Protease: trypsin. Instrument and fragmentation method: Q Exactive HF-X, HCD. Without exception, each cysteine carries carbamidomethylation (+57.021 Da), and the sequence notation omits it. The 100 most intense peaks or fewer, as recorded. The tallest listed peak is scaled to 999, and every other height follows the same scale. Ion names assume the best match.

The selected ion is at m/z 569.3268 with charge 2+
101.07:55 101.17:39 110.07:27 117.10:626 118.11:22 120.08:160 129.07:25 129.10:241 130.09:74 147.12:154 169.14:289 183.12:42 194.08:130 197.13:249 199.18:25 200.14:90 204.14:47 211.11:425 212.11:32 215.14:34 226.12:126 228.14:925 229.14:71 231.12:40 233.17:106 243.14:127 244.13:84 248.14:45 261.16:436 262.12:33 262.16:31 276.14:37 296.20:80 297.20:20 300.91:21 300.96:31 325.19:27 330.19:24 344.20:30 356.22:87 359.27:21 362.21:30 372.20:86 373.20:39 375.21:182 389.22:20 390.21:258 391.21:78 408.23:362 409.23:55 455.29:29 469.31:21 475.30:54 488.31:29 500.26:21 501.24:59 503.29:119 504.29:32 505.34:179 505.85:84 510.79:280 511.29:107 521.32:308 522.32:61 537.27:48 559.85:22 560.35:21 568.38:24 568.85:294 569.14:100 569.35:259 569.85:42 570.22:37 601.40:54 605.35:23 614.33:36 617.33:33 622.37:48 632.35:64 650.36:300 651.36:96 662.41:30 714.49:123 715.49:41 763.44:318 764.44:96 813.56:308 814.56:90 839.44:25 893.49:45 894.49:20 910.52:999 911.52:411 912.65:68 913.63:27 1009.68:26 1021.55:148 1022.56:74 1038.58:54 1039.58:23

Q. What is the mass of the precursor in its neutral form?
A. Using (m/z − 1.00728) × 2, the mass is 1136.639 Da.

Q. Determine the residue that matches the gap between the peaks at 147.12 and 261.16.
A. They sit 114.04 apart, and that matches asparagine (N) (residue mass 114.04).

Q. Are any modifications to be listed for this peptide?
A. Nope.

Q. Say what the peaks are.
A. [(147.12, "y1"), (261.16, "y2"), (408.23, "y3"), (521.32, "y4"), (650.36, "y5"), (763.44, "y6"), (910.52, "y7"), (1038.58, "y8"), (228.14, "b2"), (375.21, "b3"), (617.33, "b5"), (129.10, "y1-H2O"), (130.09, "y1-NH3"), (244.13, "y2-NH3"), (504.29, "y4-NH3"), (632.35, "y5-H2O"), (893.49, "y7-NH3"), (1021.55, "y8-NH3"), (510.79, "y8-H2O²⁺"), (211.11, "b2-NH3"), (200.14, "a2"), (215.14, "internal-LE-CO"), (243.14, "internal-LE"), (248.14, "internal-QF-CO"), (262.12, "internal-FN"), (276.14, "internal-QF"), (356.22, "internal-LEL"), (372.20, "internal-FLE-H2O"), (389.22, "internal-QFL"), (390.21, "internal-FLE"), (503.29, "internal-FLEL"), (101.07, "Imm-Q"), (120.08, "Imm-F"), (212.11, "b2-NH3 isotope"), (229.14, "b2 isotope"), (262.16, "y2 isotope"), (391.21, "internal-FLE isotope"), (409.23, "y3 isotope"), (511.29, "y8-H2O²⁺ isotope"), (522.32, "y4 isotope"), (651.36, "y5 isotope"), (764.44, "y6 isotope"), (894.49, "y7-NH3 isotope"), (911.52, "y7 isotope"), (1022.56, "y8-NH3 isotope"), (1039.58, "y8 isotope")]

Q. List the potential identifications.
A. VQFLELFNK
Confidence in the match: almost certain, 99%

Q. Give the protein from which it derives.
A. MarR family transcriptional regulator (BTBSAS_100013, A0A1D2L726, Brochothrix thermosphacta), residues 125 to 133.